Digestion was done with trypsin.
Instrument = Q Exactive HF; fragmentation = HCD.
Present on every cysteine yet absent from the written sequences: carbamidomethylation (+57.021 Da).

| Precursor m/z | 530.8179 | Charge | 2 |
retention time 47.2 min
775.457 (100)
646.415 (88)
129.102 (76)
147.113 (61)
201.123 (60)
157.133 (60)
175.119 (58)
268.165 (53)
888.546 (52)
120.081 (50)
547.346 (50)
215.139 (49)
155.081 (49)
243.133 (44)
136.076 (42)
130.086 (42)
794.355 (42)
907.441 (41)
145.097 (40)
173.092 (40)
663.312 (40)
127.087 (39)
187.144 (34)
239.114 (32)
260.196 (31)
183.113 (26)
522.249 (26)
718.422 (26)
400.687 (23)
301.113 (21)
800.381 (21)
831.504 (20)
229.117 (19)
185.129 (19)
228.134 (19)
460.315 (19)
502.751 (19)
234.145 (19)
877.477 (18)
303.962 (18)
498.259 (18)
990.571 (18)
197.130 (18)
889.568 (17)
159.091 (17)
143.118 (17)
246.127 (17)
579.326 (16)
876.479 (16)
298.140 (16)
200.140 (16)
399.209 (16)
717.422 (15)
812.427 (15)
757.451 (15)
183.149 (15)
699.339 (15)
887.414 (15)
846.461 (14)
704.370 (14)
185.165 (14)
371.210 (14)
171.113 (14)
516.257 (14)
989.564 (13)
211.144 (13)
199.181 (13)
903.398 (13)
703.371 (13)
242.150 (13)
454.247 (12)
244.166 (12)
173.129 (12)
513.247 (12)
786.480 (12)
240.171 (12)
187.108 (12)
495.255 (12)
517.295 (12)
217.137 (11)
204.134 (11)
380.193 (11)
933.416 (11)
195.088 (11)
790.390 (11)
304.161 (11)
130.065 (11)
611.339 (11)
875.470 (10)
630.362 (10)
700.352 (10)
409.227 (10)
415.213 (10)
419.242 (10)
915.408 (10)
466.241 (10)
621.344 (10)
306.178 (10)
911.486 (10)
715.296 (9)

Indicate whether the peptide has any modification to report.
Nope.

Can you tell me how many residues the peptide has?
10 residues long.

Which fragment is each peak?
129.102 y(1)-H2O | 130.086 y(1)-NH3 | 145.097 a(2) | 147.113 y(1) | 155.081 b(2)-H2O | 173.092 b(2) | 260.196 y(2) | 268.165 b(3)-H2O | 460.315 y(4) | 547.346 y(5) | 646.415 y(6) | 757.451 y(7)-H2O | 775.457 y(7) | 888.546 y(8)

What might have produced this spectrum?
ATLEVSSIIK
Posterior probability: 99%
Alternatives: none close

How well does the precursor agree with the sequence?
A theoretical m/z of 530.8161 puts the error at +3.5 ppm.

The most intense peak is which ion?
At m/z 775.457 the ion is y(7), which denotes the last 7 residues (EVSSIIK), charge 1+.

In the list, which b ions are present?
b2.